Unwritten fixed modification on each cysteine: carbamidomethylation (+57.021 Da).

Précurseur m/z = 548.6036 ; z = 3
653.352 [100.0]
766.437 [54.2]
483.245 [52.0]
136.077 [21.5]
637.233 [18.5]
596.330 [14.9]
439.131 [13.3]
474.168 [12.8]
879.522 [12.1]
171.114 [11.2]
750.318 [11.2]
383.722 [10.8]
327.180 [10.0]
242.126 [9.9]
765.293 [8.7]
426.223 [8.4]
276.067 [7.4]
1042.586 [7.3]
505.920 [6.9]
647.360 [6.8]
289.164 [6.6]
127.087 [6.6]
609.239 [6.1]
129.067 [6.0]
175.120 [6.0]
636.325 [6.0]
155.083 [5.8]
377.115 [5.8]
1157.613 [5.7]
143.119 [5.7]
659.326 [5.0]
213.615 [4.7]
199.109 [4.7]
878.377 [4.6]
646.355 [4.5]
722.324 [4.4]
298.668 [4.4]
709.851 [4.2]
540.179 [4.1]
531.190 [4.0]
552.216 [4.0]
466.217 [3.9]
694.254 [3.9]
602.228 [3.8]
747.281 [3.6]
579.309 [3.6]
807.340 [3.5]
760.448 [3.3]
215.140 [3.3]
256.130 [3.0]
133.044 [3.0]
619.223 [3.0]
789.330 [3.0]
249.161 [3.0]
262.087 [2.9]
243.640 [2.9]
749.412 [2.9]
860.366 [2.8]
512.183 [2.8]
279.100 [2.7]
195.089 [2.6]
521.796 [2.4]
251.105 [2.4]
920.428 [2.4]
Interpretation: AGPTCDYIIGIGHNR
Confidence in the match: 0.99
PTMs: only the fixed ones
Elemental formula: C70H110N22O22S
Mass error: +0.2 ppm
Explained intensity: 90%
Backbone bonds with an ion: 13 of 14
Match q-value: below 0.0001
Organism: Trichoplusia ni
Measured neutral mass: 1642.789 Da
Ions assigned: 175.12 (y1), 289.16 (y2), 426.22 (y3), 213.62 (y3^2), 483.25 (y4), 242.13 (y4^2), 596.33 (y5), 298.67 (y5^2), 653.35 (y6), 327.18 (y6^2), 766.44 (y7), 383.72 (y7^2), 879.52 (y8), 1042.59 (y9), 521.80 (y9^2), 1157.61 (y10), 579.31 (y10^2), 659.33 (y11^2), 709.85 (y12^2), 505.92 (y13^3), 129.07 (b2), 602.23 (b6), 765.29 (b7), 878.38 (b8), 466.22 (y4-17), 636.33 (y6-17), 749.41 (y7-17), 747.28 (b7-18), 860.37 (b8-18), 127.09 (internal GP-28), 143.12 (internal IG-28), 155.08 (internal GP), 171.11 (internal IG), 195.09 (internal GH), 199.11 (internal PT), 251.11 (internal DY-28), 256.13 (internal GPT), 262.09 (internal TC), 276.07 (internal CD), 279.10 (internal DY), 377.12 (internal TCD), 439.13 (internal CDY), 474.17 (internal PTCD), 540.18 (internal TCDY), 552.22 (internal CDYI), 637.23 (internal PTCDY), 750.32 (internal PTCDYI), 133.04 (immonium C(cam)), 136.08 (immonium Y)

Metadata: Sample species: Trichoplusia ni. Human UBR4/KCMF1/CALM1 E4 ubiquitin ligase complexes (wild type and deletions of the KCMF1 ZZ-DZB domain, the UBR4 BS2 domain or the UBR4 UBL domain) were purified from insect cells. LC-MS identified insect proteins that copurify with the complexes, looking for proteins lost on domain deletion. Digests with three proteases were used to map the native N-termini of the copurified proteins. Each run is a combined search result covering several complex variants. Experimental condition: strain: High Five cells; material: purified recombinant human UBR4/KCMF1/CALM1 complex with copurified insect proteins; extract: HisTrap affinity and size-exclusion purification. Digestion protease: trypsin. Which instrument and fragmentation? Orbitrap Exploris 480 and HCD.